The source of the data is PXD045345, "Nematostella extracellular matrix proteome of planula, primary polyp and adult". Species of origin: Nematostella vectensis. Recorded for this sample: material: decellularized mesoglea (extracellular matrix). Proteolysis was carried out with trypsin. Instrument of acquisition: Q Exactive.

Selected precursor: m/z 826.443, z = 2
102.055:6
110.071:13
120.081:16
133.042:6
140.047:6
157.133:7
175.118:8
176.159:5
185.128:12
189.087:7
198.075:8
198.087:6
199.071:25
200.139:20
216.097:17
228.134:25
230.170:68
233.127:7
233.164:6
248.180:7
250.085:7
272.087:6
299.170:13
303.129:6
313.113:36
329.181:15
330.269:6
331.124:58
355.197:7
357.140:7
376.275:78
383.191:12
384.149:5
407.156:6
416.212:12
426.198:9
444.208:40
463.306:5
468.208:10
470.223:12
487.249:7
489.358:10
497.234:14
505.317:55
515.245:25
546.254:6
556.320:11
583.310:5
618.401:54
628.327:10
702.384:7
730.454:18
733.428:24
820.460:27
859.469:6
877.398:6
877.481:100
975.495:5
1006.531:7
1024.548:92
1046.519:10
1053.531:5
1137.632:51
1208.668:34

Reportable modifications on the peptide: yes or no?
Yes, specifically a TMT 6/10/11-plex tag on K13.

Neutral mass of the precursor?
That works out to 1650.871 Da: (m/z − 1.00728) × 2.

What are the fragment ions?
376.275,y1
505.317,y2
618.401,y3
733.428,y4
820.460,y5
877.481,y6
1024.548,y7
1137.632,y8
1208.668,y9
331.124,b3
444.208,b4
515.245,b5
628.327,b6
859.469,y6-H2O
1006.531,y7-H2O
199.071,b2-H2O
313.113,b3-H2O
426.198,b4-H2O
497.234,b5-H2O
189.087,a2
303.129,a3
416.212,a4
487.249,a5
157.133,int(LA-CO)
185.128,int(LA)
198.087,int(TN-H2O)
200.139,int(NL-CO)
216.097,int(TN)
228.134,int(NL)
299.170,int(NLA)
329.181,int(TNL)
407.156,int(FGSD)
102.055,Imm-E
120.081,Imm-F
230.170,tag ion

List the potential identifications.
DTNLALFGSDIEK(+229.16) (0.99)

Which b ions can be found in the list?
b3, b4, b5 and b6.

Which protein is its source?
Gelsolin-like domain-containing protein (NEMVEDRAFT_v1g177729, A7RGU9), residues 14 to 26 (not unique: other genes encoding it, 1).

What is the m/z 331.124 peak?
What appears at m/z 331.124 is b3, namely the first 3 residues (DTN), charge 1+.

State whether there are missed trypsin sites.
There are none.